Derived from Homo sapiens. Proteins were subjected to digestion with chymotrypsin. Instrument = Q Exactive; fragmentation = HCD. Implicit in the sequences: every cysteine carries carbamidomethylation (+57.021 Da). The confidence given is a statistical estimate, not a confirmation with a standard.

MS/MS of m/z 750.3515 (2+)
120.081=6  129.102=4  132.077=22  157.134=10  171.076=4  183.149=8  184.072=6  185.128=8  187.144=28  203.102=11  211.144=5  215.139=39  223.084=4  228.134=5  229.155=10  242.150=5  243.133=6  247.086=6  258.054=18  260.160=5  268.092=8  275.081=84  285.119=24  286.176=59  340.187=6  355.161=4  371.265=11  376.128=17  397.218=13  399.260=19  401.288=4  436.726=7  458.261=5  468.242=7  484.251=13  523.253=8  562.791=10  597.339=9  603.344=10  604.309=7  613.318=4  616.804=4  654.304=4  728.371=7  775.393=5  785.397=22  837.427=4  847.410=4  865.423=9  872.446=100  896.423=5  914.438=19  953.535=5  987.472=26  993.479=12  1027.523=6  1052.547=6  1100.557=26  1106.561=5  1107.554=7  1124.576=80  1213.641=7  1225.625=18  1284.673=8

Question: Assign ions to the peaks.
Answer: 242.150: y(2)-H2O, 243.133: y(2)-NH3, 247.086: a(2), 258.054: b(2)-NH3, 260.160: y(2), 275.081: b(2), 340.187: int. PIE, 376.128: b(3), 397.218: y(3), 484.251: y(4), 562.791: y(10)²⁺, 597.339: y(5), 604.309: y(11)-H2O²⁺, 613.318: y(11)²⁺, 728.371: y(6), 785.397: y(7), 896.423: y(8)-H2O, 914.438: y(8), 1027.523: y(9), 1106.561: y(10)-H2O, 1107.554: y(10)-NH3, 1124.576: y(10), 1225.625: y(11)

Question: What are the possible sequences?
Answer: NCTPIEGMLSHQL (confident, 99%)

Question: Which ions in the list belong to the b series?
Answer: b2 and b3.